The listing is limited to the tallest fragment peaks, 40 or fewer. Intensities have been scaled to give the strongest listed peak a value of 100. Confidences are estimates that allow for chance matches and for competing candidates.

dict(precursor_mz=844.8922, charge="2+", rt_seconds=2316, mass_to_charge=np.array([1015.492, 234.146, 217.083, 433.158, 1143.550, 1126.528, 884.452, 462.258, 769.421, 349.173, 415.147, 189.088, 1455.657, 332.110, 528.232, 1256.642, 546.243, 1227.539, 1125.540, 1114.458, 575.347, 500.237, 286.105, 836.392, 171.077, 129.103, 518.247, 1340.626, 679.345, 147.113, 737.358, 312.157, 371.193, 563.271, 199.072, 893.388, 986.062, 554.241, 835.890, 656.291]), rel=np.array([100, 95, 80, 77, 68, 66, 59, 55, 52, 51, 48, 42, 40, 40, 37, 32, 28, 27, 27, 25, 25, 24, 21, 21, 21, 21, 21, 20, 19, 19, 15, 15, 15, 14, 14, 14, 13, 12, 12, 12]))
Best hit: SEDTLQMDGHILDSK (confidence 99%)
Modifications: none
Theoretical neutral mass: 1687.7723 Da
Mass error: -1.5 ppm
Backbone bonds with an ion: 12 of 14
Protein's organism: Homo sapiens
Order not shown by the fragments: S1-E2, G9-H10
Ion assignments: y1-H2O (129.103), y1 (147.113), a2 (189.088), b2-H2O (199.072), b2 (217.083), y2 (234.146), b3 (332.110), y3 (349.173), b4-H2O (415.147), b4 (433.158), y4 (462.258), a5 (518.247), b5-H2O (528.232), b5 (546.243), y10-H2O++ (563.271), y5 (575.347), b6-H2O (656.291), y12++ (679.345), y7 (769.421), parent-H2O++ (835.890), parent-NH3++ (836.392), y8 (884.452), y9 (1015.492), b10 (1114.458), y10-H2O (1125.540), y10-NH3 (1126.528), y10 (1143.550), b11 (1227.539), y11 (1256.642), b12 (1340.626), b13 (1455.657)

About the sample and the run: The sample was taken from Homo sapiens. Spectra were acquired by HCD fragmentation.